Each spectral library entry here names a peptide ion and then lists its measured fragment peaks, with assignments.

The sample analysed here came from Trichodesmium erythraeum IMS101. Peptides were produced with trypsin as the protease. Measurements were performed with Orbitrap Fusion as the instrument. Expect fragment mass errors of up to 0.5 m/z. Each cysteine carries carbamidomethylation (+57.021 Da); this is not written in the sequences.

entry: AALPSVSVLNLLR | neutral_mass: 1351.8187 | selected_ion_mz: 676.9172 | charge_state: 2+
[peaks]
[129.1, 0.19];[130.2, 0.08];[131.0, 0.08]
[136.0, 0.06];[143.1, 0.10] [b2];[147.1, 0.11]
[157.1, 0.20] [y1-H2O];[159.0, 0.10];[167.1, 0.12]
[171.1, 0.11];[175.1, 0.08] [y1];[183.2, 0.09]
[185.1, 0.28];[187.1, 0.07];[199.1, 0.15]
[201.1, 0.11];[211.2, 0.06];[227.1, 0.12]
[228.1, 0.08];[229.1, 0.07];[240.1, 0.17]
[245.1, 0.08];[256.1, 0.09] [b3];[258.2, 0.09]
[266.1, 0.13];[271.0, 0.09];[284.1, 0.12]
[286.1, 0.31];[288.2, 0.09] [y2];[314.1, 0.07]
[316.1, 0.07];[328.1, 0.07];[341.2, 0.09]
[353.2, 0.08] [b4];[355.2, 0.13];[356.1, 0.07]
[357.1, 0.11];[371.2, 0.08];[373.2, 0.40]
[374.2, 0.13];[385.1, 0.06];[397.2, 0.07]
[399.2, 0.10];[401.2, 0.09] [y3];[403.2, 0.10]
[414.9, 0.08];[426.2, 0.09];[427.1, 0.08]
[428.2, 0.10];[441.2, 0.10];[452.2, 0.09]
[456.2, 0.09];[458.2, 0.09];[484.3, 0.09]
[498.3, 0.08] [y4-NH3];[501.2, 0.16];[502.2, 0.09]
[505.2, 0.08];[514.7, 0.07];[515.3, 0.19] [y4]
[549.3, 0.13] [y10++];[549.8, 0.09];[550.3, 0.07]
[566.2, 0.08];[573.2, 0.06];[583.4, 0.07]
[599.2, 0.08];[606.3, 0.06];[613.2, 0.08]
[616.2, 0.07];[628.4, 0.41] [y5];[629.3, 0.12] [y5 isotope]
[629.7, 0.11];[630.3, 0.14];[656.0, 0.08]
[686.4, 0.09];[713.5, 0.20];[714.3, 0.08]
[727.4, 0.19] [y6];[728.4, 0.13];[729.3, 0.28]
[730.4, 0.11];[743.4, 0.08];[781.6, 0.07]
[784.4, 0.08];[796.4, 0.07] [y7-H2O];[814.5, 0.92] [y7]
[815.5, 0.37] [y7 isotope];[823.3, 0.08];[828.5, 0.26]
[829.4, 0.12];[830.4, 0.07];[913.5, 0.31] [y8]
[914.5, 0.13] [y8 isotope];[999.5, 0.07];[1000.6, 0.50] [y9]
[1001.5, 0.32] [y9 isotope];[1097.6, 1.00] [y10];[1098.5, 0.56] [y10 isotope]
[1099.6, 0.10]
END
Confidence in the match: very high

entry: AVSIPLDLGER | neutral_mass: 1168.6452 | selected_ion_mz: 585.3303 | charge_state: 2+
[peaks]
[129.2, 0.03];[136.1, 0.05];[137.2, 0.02]
[138.0, 0.02];[141.1, 0.02];[143.1, 0.19] [a2]
[157.1, 0.03] [y1-H2O];[158.1, 0.03];[159.1, 0.04]
[171.1, 0.18] [b2];[173.1, 0.11];[175.1, 0.07] [y1]
[183.2, 0.05];[185.1, 0.06];[187.1, 0.09]
[199.1, 0.03];[201.0, 0.03];[211.1, 0.04]
[213.0, 0.03];[227.1, 0.03];[240.1, 0.26] [b3-H2O]
[241.1, 0.04];[258.1, 0.16] [b3];[259.1, 0.02]
[276.1, 0.04];[284.1, 0.04];[288.2, 0.02]
[325.2, 0.04];[326.1, 0.11];[332.2, 0.03]
[333.2, 0.03];[353.1, 0.05] [b4-H2O];[355.1, 0.03]
[361.1, 0.02] [y3];[385.2, 0.02];[387.1, 0.02]
[396.1, 0.03];[398.1, 0.02];[400.2, 0.11] [y7++]
[400.7, 0.04];[411.2, 0.02];[412.3, 0.02]
[439.2, 0.03];[443.7, 0.04];[449.2, 0.03]
[469.2, 0.03];[474.2, 0.29] [y4];[475.2, 0.04] [y4 isotope]
[476.1, 0.03];[483.2, 0.03];[540.2, 0.02]
[541.2, 0.02];[544.2, 0.02];[545.4, 0.02]
[546.2, 0.02];[547.2, 0.03];[548.1, 0.02]
[552.1, 0.03];[554.1, 0.03];[556.8, 0.19]
[557.2, 0.07];[562.2, 0.05];[565.2, 0.02]
[574.2, 0.03];[589.3, 0.10] [y5];[590.3, 0.03] [y5 isotope]
[591.2, 0.02];[592.3, 0.04];[597.3, 0.04]
[598.2, 0.03];[611.2, 0.02];[626.3, 0.02]
[649.8, 0.02];[675.2, 0.03];[675.8, 0.02]
[677.3, 0.02];[678.3, 0.03];[691.3, 0.03]
[696.4, 0.02] [b7];[697.3, 0.02];[702.3, 0.10] [y6]
[710.7, 0.03];[711.3, 0.02];[711.8, 0.03]
[731.4, 0.02];[739.3, 0.04];[756.3, 0.04]
[757.3, 0.02];[769.4, 0.02];[781.5, 0.03]
[782.3, 0.05] [y7-NH3];[799.4, 1.00] [y7];[799.9, 0.03]
[800.4, 0.43];[801.0, 0.04];[801.4, 0.07]
[809.4, 0.03] [b8];[912.5, 0.03] [y8];[999.5, 0.22] [y9]
[1000.5, 0.11] [y9 isotope]
END
Confidence in the match: very high

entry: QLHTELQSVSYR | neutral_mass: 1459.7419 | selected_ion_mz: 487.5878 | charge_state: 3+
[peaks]
[122.1, 0.27];[129.0, 0.78];[130.0, 0.35]
[136.0, 0.52] [Imm-Y];[143.0, 0.38];[147.1, 0.21]
[157.0, 0.22] [y1-H2O];[158.1, 0.23];[169.1, 0.28]
[171.1, 0.24];[173.1, 0.31];[175.0, 0.46] [y1]
[183.2, 0.31];[187.1, 0.23];[199.1, 0.35]
[201.0, 0.25];[213.1, 0.23];[215.1, 0.31]
[216.1, 0.25];[223.1, 0.33];[224.1, 0.18]
[243.0, 0.27];[272.1, 0.20];[273.1, 0.18]
[286.1, 0.20];[296.1, 0.18];[303.2, 0.44]
[304.1, 0.28];[312.2, 0.19];[321.1, 0.24] [y2-NH3]
[325.2, 0.20];[330.0, 0.23];[349.1, 0.17]
[357.2, 0.18];[360.1, 0.22];[362.1, 0.22] [b3-NH3 or b6++]
[373.7, 0.23];[385.1, 0.23];[385.7, 0.18]
[397.1, 0.28];[412.0, 0.25];[413.5, 0.22]
[417.0, 0.20];[418.2, 0.31];[419.2, 0.25]
[424.0, 0.25];[425.1, 0.60] [y3];[426.1, 0.46]
[426.9, 0.18];[432.2, 0.20];[436.1, 0.31]
[445.1, 0.29];[445.9, 0.24];[447.2, 0.17]
[451.5, 0.54];[463.2, 0.23] [b4-NH3];[480.1, 0.19] [b4]
[499.3, 0.50];[505.2, 0.32];[506.2, 0.24]
[515.2, 0.26];[516.6, 0.25];[519.1, 0.17]
[524.2, 0.37] [y4];[525.1, 0.19];[539.2, 0.29]
[551.3, 0.20];[574.2, 0.19];[581.3, 0.17] [a5]
[583.3, 0.21];[591.2, 0.26] [b5-H2O];[592.3, 0.33]
[593.3, 0.26];[601.2, 0.22];[609.2, 0.37] [b5]
[611.3, 1.00] [y5];[612.4, 0.52] [y5 isotope];[625.2, 0.23]
[628.2, 0.19];[638.2, 0.33];[639.3, 0.26]
[659.3, 0.17];[662.3, 0.18];[676.3, 0.19]
[682.3, 0.19];[691.4, 0.24];[704.3, 0.20] [b6-H2O]
[722.3, 0.29] [b6];[723.3, 0.24];[727.3, 0.19]
[733.4, 0.34];[734.3, 0.28];[739.3, 0.24] [y6]
[744.3, 0.33];[745.4, 0.62];[746.3, 0.23]
[844.3, 0.33];[871.5, 0.17];[944.5, 0.25]
[1014.5, 0.19]
END
Confidence in the match: very high

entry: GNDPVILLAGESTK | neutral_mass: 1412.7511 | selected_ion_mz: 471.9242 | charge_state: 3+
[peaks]
[129.1, 0.30] [y1-H2O];[130.1, 0.26];[136.1, 0.56]
[143.1, 0.13];[147.1, 0.15] [y1];[155.0, 0.35] [b2-NH3]
[157.1, 0.47];[169.1, 0.14];[171.2, 0.37]
[175.1, 0.34];[183.1, 0.52];[185.1, 0.21]
[187.1, 0.16];[197.1, 0.25];[199.1, 0.36]
[201.2, 0.13];[211.2, 0.25];[212.1, 0.14]
[219.0, 0.16];[227.2, 0.22];[228.2, 0.15]
[230.2, 0.16] [y2-H2O];[235.1, 0.13];[248.1, 0.24] [y2]
[249.2, 0.34];[258.1, 0.14];[261.2, 0.13]
[270.1, 0.13] [b3-NH3];[277.1, 0.20];[281.2, 0.13]
[282.1, 0.20];[287.1, 0.24] [b3];[297.1, 0.15]
[298.1, 0.14];[300.1, 0.17];[304.1, 0.19]
[310.2, 0.23];[312.2, 0.22];[314.2, 0.13]
[320.2, 0.13];[324.1, 0.23];[327.1, 0.19]
[335.1, 0.22] [y3];[339.1, 0.30];[340.0, 0.17]
[343.1, 0.16];[367.1, 0.23] [b4-NH3];[381.0, 0.15]
[382.1, 0.14];[383.1, 0.72];[384.1, 0.43]
[392.1, 0.14];[395.1, 0.19];[397.2, 0.15]
[398.1, 0.14];[400.2, 0.40];[403.2, 0.21]
[410.2, 0.19];[413.2, 0.16];[417.2, 0.37]
[419.2, 0.14];[435.2, 0.14];[436.2, 0.17]
[451.2, 0.14];[452.0, 0.19];[453.2, 0.16]
[455.2, 0.17];[455.9, 0.18];[466.1, 0.15]
[467.1, 0.14];[468.2, 0.18];[474.2, 0.23]
[483.2, 0.20] [b5];[508.3, 0.32];[508.8, 0.15]
[521.3, 0.65] [y5];[535.2, 0.29];[546.2, 0.15]
[563.3, 0.33];[564.3, 0.14];[566.2, 0.13]
[592.2, 1.00] [y6];[593.3, 0.26] [y6 isotope];[596.3, 0.32] [b6]
[664.2, 0.13];[678.3, 0.15];[692.3, 0.45]
[693.3, 0.16];[698.3, 0.71];[705.4, 0.39] [y7]
[706.3, 0.27];[709.4, 0.22] [b7];[713.3, 0.31]
[715.4, 0.14];[805.4, 0.73];[806.4, 0.42]
[845.4, 0.23];[918.5, 0.33];[919.5, 0.14]
[1015.6, 0.13]
END
Confidence in the match: very high

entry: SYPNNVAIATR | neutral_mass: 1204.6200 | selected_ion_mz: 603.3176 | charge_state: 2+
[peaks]
[128.8, 0.09];[135.9, 0.10];[136.2, 0.14] [Imm-Y]
[143.2, 0.08];[155.1, 0.13];[167.0, 0.09]
[175.0, 0.13] [y1];[184.1, 0.08];[185.2, 0.08]
[201.1, 0.10];[212.1, 0.17];[213.2, 0.10]
[223.1, 0.81] [a2];[223.5, 0.11];[224.1, 0.15]
[281.8, 0.09];[326.1, 0.56];[338.3, 0.08]
[339.3, 0.14];[347.2, 0.34] [y3];[349.1, 0.11]
[380.0, 0.13];[390.8, 0.08];[398.6, 0.10]
[399.7, 0.09];[425.1, 0.23];[426.3, 0.09]
[436.3, 0.14];[437.5, 0.09];[444.6, 0.09]
[446.0, 0.09];[453.6, 0.08];[454.2, 0.11]
[460.3, 0.22] [y4];[461.2, 0.14];[465.6, 0.11]
[467.4, 0.10];[468.3, 0.09];[469.7, 0.23]
[470.3, 0.08];[472.4, 0.12];[477.9, 0.08]
[478.2, 0.22];[479.2, 0.17];[486.3, 0.17]
[492.2, 0.13];[494.2, 0.17];[496.3, 0.11]
[497.2, 0.12];[498.1, 0.09];[503.0, 0.10]
[509.7, 0.11];[515.7, 0.12];[521.8, 0.10]
[530.5, 0.10];[531.2, 1.00] [y5];[531.6, 0.13]
[532.1, 0.31];[532.4, 0.12];[541.2, 0.10]
[551.2, 0.10];[552.2, 0.12];[564.4, 0.10]
[565.2, 0.09];[567.1, 0.12];[585.5, 0.12]
[609.2, 0.10];[612.3, 0.09];[616.3, 0.14]
[630.4, 0.43] [y6];[640.2, 0.14];[646.4, 0.09]
[660.4, 0.10];[666.3, 0.11];[678.0, 0.11]
[706.0, 0.10];[727.3, 0.09] [y7-NH3];[731.4, 0.10]
[738.4, 0.08];[744.4, 0.87] [y7];[744.7, 0.08]
[745.4, 0.13];[760.7, 0.09];[797.3, 0.10]
[800.4, 0.12];[818.3, 0.30];[823.4, 0.11]
[824.4, 0.09];[829.2, 0.08];[841.4, 0.11] [b8-H2O or y8-NH3]
[857.9, 0.10];[858.4, 0.80] [y8];[859.4, 0.28]
[869.4, 0.27];[870.5, 0.12];[894.3, 0.10]
[950.3, 0.09];[955.5, 0.98] [y9];[956.5, 0.37] [y9 isotope]
[972.3, 0.12]
END
Confidence in the match: very high

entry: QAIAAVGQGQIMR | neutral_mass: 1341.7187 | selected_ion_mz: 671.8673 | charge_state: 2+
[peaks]
[129.1, 0.06];[136.1, 0.06];[143.1, 0.05]
[154.3, 0.04];[155.1, 0.08];[172.1, 0.10] [a2]
[175.2, 0.14] [y1];[182.2, 0.13] [b2-H2O];[183.1, 0.06]
[185.2, 0.04];[199.1, 0.05];[200.1, 0.21] [b2]
[226.1, 0.05];[227.2, 0.05];[228.1, 0.04]
[251.1, 0.04];[256.2, 0.07];[268.2, 0.05]
[271.1, 0.06];[274.1, 0.04];[295.2, 0.07] [b3-H2O]
[296.1, 0.18] [b3-NH3];[297.2, 0.06];[299.2, 0.07]
[300.1, 0.05];[306.2, 0.05] [y2];[313.1, 0.20] [b3]
[314.1, 0.07];[338.1, 0.04];[341.1, 0.04]
[342.1, 0.06];[345.1, 0.04];[356.1, 0.04] [a4]
[366.1, 0.10] [b4-H2O];[367.2, 0.26] [b4-NH3];[368.2, 0.04] [b4-NH3 isotope]
[384.1, 0.04] [b4];[387.0, 0.04];[394.2, 0.04]
[427.1, 0.04] [a5];[437.1, 0.08] [b5-H2O];[438.2, 0.12] [b5-NH3]
[441.1, 0.05];[455.3, 0.04] [b5];[462.3, 0.04]
[473.3, 0.05];[476.4, 0.05];[485.2, 0.04]
[495.3, 0.05];[508.0, 0.05];[512.0, 0.04]
[536.3, 0.05] [b6-H2O];[541.1, 0.04];[544.4, 0.04]
[561.3, 0.06];[566.3, 0.04];[572.7, 0.04]
[573.2, 0.05];[575.2, 0.04];[595.2, 0.05]
[604.3, 0.15] [y5];[605.3, 0.04] [y5 isotope];[606.2, 0.04]
[612.3, 0.04];[614.2, 0.04];[654.4, 0.04]
[662.9, 0.11] [prec-H2O++];[663.4, 0.05];[666.4, 0.04]
[669.3, 0.04];[675.2, 0.07];[725.3, 0.04]
[726.3, 0.05];[732.4, 0.12] [y6];[733.3, 0.06] [y6 isotope]
[750.3, 0.04];[754.3, 0.05];[772.4, 0.05]
[773.4, 0.06];[776.3, 0.04];[789.3, 1.00] [y7]
[789.8, 0.06];[790.3, 0.37];[791.4, 0.10]
[807.3, 0.13];[808.3, 0.07];[809.4, 0.04]
[871.4, 0.07] [y8-NH3];[888.4, 0.47] [y8];[889.4, 0.20] [y8 isotope]
[921.4, 0.05];[959.4, 0.42] [y9];[960.4, 0.18] [y9 isotope]
[961.3, 0.04];[1030.5, 0.78] [y10];[1031.5, 0.27] [y10 isotope]
[1032.2, 0.04];[1127.4, 0.05];[1143.6, 0.19] [y11]
[1144.5, 0.14] [y11 isotope]
END
Confidence in the match: very high